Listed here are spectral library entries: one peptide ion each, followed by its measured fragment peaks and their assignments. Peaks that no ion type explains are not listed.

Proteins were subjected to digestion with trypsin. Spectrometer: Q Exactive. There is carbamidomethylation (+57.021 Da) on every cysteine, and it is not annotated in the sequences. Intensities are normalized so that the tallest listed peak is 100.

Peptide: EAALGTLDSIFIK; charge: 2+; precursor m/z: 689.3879
102.06 6 a1
120.08 14 immonium F
129.10 11 y1-H2O
130.09 9 y1-NH3
147.11 19 y1
157.13 11 internal-AL-CO
173.09 22 a2
183.08 11 b2-H2O
185.13 5 internal-AL
201.09 42 b2
201.12 3 internal-SI
229.12 3 internal-LD
233.16 5 internal-IF-CO
254.11 14 b3-H2O
260.20 9 y2
261.16 4 internal-IF
272.12 40 b3
298.14 4 internal-LDS-H2O
316.15 7 internal-LDS
348.19 6 internal-SIF
367.20 4 b4-H2O
387.19 4 internal-GTLD
407.26 35 y3
424.22 4 b5-H2O
463.22 6 internal-DSIF
520.35 6 y4
525.26 4 b6-H2O
607.38 22 y5
722.41 27 y6
835.49 24 y7
936.54 19 y8
975.55 34 y9-H2O
993.56 100 y9
1106.65 19 y10
1177.68 8 y11
Estimated probability: 99%

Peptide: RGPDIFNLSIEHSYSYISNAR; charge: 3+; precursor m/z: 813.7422
173.13 5 internal-LS-CO
175.12 6 y1
200.14 11 internal-NL-CO
201.12 9 internal-LS
228.13 15 internal-NL
267.11 5 internal-EH
426.21 19 b4
447.23 7 y4
560.32 7 y5
590.28 7 y10-H2O^2
686.36 8 b6
723.38 8 y6
800.40 36 b7
808.07 20 parent-NH3^3
810.41 41 y7
973.47 59 y8
982.51 21 b9-H2O
1000.52 33 b9
1060.51 100 y9
1197.56 39 y10
1214.64 6 a11
1242.65 59 b11
1326.60 11 y11
Estimated probability: 99%